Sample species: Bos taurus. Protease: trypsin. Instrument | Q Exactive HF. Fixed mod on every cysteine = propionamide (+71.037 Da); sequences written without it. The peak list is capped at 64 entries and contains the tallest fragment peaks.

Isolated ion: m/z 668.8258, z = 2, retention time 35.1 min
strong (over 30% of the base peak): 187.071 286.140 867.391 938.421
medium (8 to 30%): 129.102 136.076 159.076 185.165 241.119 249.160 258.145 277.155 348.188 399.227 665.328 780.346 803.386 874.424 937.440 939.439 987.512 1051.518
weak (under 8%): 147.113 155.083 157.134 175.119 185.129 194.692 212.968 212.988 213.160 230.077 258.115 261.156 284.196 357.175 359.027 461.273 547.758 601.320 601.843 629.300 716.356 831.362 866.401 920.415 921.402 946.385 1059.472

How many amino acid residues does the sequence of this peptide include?
Residues: 13.

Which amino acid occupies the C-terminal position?
K = lysine.

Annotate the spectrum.
y1 +K at 147.113 | y2 +N at 261.156 | y3 +S at 348.188 | y4 +L at 461.273 | y6 +GM(ox) at 665.328 | y8 +SN(deam) at 867.391 | y9 +A at 938.421 | y10 +I at 1051.518 | b2 +DA at 187.071 | b3 +V at 286.140 | b4 +I at 399.227 | y1-H2O at 129.102 | y7-CH4SO at 716.356 | y8-CH4SO at 803.386 | y9-CH4SO at 874.424 | y9-H2O at 920.415 | y9-NH3 at 921.402 | y10-CH4SO at 987.512 | b11-NH3 at 1059.472 | a2 at 159.076 | a3 at 258.145 | internal-IA-CO at 157.134 | internal-IA at 185.129 | internal-VI-CO at 185.165 | internal-VI at 213.160 | internal-AVI at 284.196

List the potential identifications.
#1 DAVIASN(deam)GM(ox)LSNK (secure)